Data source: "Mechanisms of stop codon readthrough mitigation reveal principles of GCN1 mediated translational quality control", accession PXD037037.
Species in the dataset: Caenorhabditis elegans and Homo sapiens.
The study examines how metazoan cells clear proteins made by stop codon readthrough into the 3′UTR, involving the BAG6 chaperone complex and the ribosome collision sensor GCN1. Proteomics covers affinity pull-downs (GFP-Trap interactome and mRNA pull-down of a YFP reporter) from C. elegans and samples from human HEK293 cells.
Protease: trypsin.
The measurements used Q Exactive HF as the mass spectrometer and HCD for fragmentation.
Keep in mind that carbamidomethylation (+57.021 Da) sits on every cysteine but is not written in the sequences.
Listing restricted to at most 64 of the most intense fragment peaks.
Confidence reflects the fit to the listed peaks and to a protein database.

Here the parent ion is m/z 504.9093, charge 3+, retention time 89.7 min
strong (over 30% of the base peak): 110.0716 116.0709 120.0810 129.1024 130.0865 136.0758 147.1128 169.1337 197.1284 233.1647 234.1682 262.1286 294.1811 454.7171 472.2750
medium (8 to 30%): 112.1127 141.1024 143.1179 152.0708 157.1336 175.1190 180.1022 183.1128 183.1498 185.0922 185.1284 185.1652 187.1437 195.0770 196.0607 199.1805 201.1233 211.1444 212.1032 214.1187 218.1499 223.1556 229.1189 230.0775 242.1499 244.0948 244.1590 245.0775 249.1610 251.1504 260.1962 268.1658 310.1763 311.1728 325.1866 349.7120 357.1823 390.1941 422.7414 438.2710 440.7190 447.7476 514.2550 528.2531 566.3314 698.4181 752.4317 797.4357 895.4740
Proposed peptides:
  HLIYHDEFEVNP	fairly high, 90%
PTMs: none | Formula: C70H97N17O21 | Monoisotopic mass: 1511.7045 Da | Cleavages seen: 5 of 11 | Protein: DUF4440 domain-containing protein (CELE_Y105C5B.5, Q9U315) | Location: 116-127 | Precursor neutral mass: 1511.706 Da | Residues the ladder does not order: H1-L2, I3-D6, E9-N11
Peak labels: imm(H) at 110.0716; y1 at 116.0709; imm(F) at 120.0810; imm(Y) at 136.0758; y2-18 at 212.1032; a2 at 223.1556; b2 at 251.1504; y3-18 at 311.1728; b6^2 at 390.1941; b7^2 at 454.7171; b8^2 at 528.2531